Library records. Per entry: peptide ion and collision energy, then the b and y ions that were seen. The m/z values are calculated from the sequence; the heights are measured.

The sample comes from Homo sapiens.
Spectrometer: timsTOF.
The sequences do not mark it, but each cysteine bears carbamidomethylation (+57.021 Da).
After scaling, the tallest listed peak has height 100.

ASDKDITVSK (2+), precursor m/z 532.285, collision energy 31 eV
992.526|17.7 <y9>
917.457|51.6 <b9>
905.494|14.4 <y8>
830.425|45.1 <b8>
790.467|51.6 <y7>
731.357|100.0 <b7>
662.372|39.2 <y6>
630.309|46.4 <b6>
547.345|30.1 <y5>
517.225|49.7 <b5>
434.261|64.1 <y4>
333.213|73.9 <y3>
234.145|62.7 <y2>

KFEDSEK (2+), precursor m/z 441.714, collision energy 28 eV
754.325|31.6 <y6>
736.315|84.6 <b6>
607.272|35.0 <b5>
607.257|100.0 <y5>
520.240|26.5 <b4>
478.214|59.0 <y4>
363.187|25.6 <y3>

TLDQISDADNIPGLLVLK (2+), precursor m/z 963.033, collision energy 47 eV
1467.842|4.1 <y14>
1354.758|39.9 <y13>
1340.633|5.5 <b13>
1267.726|24.3 <y12>
1186.559|9.6 <b11>
1152.699|22.9 <y11>
1081.662|32.1 <y10>
1073.475|26.6 <b10>
966.635|31.2 <y9>
852.592|12.4 <y8>
844.405|18.8 <b8>
773.368|23.4 <b7>
739.508|100.0 <y7>
658.341|19.7 <b6>
642.455|28.4 <y6>
585.433|27.5 <y5>
571.309|67.4 <b5>
472.349|43.1 <y4>
458.225|83.0 <b4>
359.265|31.2 <y3>
330.166|49.5 <b3>
260.197|9.2 <y2>

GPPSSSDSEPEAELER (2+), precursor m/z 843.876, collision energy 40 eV
1532.671|43.6 <y14>
1348.586|20.9 <y12>
1261.554|55.5 <y11>
1174.522|19.1 <y10>
1070.427|46.4 <b11>
1059.495|43.6 <y9>
972.463|40.9 <y8>
844.332|21.8 <b9>
843.421|47.3 <y7>
715.289|100.0 <b8>
628.257|64.6 <b7>
617.325|56.3 <y5>
546.288|34.5 <y4>
513.230|60.9 <b6>
426.198|63.6 <b5>
339.166|59.1 <b4>
304.162|70.9 <y2>

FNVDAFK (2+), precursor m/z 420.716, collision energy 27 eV
693.357|100.0 <y6>
579.314|45.6 <y5>
547.251|71.0 <b5>
476.214|46.5 <b4>
361.187|87.7 <b3>
262.119|70.2 <b2>

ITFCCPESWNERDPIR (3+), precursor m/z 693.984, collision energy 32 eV
983.930|78.4 <y15++>
933.406|65.5 <y14++>
859.872|65.5 <y13++>
779.857|30.2 <y12++>
699.842|100.0 <y11++>
500.283|30.9 <y4>
385.256|64.0 <y3>

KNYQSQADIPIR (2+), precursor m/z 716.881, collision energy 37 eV
1304.659|46.8 <y11>
1190.616|21.1 <y10>
1048.506|36.7 <b9>
1027.553|26.6 <y9>
935.422|52.3 <b8>
899.495|38.5 <y8>
812.462|64.2 <y7>
684.404|26.6 <y6>
613.367|63.3 <y5>
498.340|100.0 <y4>
385.256|56.0 <y3>
288.203|71.6 <y2>

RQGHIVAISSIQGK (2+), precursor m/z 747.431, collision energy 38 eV
1347.749|5.8 <b13>
1290.728|38.6 <b12>
902.531|29.8 <y9>
762.437|35.7 <b7>
619.341|24.0 <y6>
592.331|100.0 <b5>
445.277|25.7 <y4>

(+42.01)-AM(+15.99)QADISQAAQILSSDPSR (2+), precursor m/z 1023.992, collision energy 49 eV
1272.654|20.9 <y12>
1144.596|53.6 <y11>
1073.559|20.0 <y10>
1002.521|22.7 <y9>
874.463|24.5 <y8>
761.379|100.0 <y7>
648.295|64.6 <y6>
561.263|78.2 <y5>
474.231|54.5 <y4>
359.204|58.2 <y3>

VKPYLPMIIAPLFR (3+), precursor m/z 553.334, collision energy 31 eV
1057.623|23.1 <y9>
829.529|32.4 <y7>
716.445|53.7 <y6>
603.361|65.7 <y5>
532.324|100.0 <y4>
488.287|28.7 <b4>
471.778|60.2 <b8++>
435.271|94.4 <y3>
266.666|67.6 <y4++>